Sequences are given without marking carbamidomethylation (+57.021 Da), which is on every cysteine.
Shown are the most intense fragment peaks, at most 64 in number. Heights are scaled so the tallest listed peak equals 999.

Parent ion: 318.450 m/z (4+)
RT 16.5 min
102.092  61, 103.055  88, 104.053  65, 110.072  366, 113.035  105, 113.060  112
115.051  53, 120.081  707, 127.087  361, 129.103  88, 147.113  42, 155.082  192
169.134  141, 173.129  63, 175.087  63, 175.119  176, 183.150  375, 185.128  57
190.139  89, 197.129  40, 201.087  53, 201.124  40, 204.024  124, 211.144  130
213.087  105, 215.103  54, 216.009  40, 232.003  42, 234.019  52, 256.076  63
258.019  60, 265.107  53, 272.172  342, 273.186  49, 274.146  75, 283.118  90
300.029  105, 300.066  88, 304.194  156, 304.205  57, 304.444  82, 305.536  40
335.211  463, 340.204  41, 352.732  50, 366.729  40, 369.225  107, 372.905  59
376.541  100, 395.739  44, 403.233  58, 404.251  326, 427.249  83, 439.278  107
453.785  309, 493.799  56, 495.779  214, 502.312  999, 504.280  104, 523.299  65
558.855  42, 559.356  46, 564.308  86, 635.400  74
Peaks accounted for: y1 175.119, y2 272.172, y3 369.225, y5 523.299, y6 2+ 340.204, y7 2+ 404.251, y8 2+ 453.785, y9 2+ 502.312, y9 3+ 335.211, y10 2+ 558.855, y10 3+ 372.905, y11 4+ 304.194, b2 155.082, y7-NH3 2+ 395.739, y9-NH3 2+ 493.799, a2 127.087, int PV-CO 169.134, int PL-CO 183.150, int PV 197.129, int PL 211.144, int KRGP 439.278, int PVKRGP 635.400, y11 4+ isotope 304.444, y10 2+ isotope 559.356
Putative peptide: GPLPVKRGPPPR (confidence 99%)
Mods: none | Chemical formula: C58H99N19O13 | Matched intensity: 55% | Cleavages seen: 10 of 11 | Observed mass: 1269.771 Da | Order not fixed by the main ion series: G8-P9

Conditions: The origin of the sample is Homo sapiens. Sample details: strain: HEK293; material: cells; method: SILAC labelling; fraction: 14. Digestion was done with trypsin. The fragmentation method was HCD.